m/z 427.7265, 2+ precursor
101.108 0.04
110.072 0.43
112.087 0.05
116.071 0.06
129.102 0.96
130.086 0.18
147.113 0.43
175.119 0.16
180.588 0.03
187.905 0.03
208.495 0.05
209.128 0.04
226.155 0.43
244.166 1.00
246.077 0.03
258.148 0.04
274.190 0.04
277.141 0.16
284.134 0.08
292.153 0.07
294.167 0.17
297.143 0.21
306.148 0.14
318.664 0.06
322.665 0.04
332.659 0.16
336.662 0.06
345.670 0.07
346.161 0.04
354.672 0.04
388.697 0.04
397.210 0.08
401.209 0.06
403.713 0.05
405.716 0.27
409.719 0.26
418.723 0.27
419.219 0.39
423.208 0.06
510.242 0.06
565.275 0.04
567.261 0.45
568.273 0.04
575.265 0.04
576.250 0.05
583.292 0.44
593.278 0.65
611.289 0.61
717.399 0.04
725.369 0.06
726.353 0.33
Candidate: HRESTPK - 99%
Modified residues: none
Calculated monoisotopic mass: 853.4406 Da
Precursor error: -2.5 ppm
Matched intensity: 67%
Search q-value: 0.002
Protein's organism: Homo sapiens
Measured neutral mass: 853.438 Da
Residues the ladder does not order: H1-R2
Peaks accounted for: imm. K = 101.11, imm. H = 110.07, imm. R-NH3 = 112.09, y1-H2O = 129.10, y1-NH3 = 130.09, y1 = 147.11, y2-H2O = 226.16, y2 = 244.17, b2-NH3 = 277.14, b2 = 294.17, b5-H2O^2+ = 297.14, b5^2+ = 306.15, b6-H2O^2+ = 345.67, b6-NH3^2+ = 346.16, b6^2+ = 354.67, parent-H2O^2+ = 418.72, b3 = 423.21, b4 = 510.24, a5 = 583.29, b5-H2O = 593.28, b5 = 611.29

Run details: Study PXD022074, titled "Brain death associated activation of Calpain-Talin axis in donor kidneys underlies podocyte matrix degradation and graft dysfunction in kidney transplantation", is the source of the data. Organism: Homo sapiens. Experimental condition: run type: fraction series; material: kidney cortex biopsy, pooled; fraction: gel slice 10. The digest was prepared with trypsin. Note that the instrument was Q Exactive HF.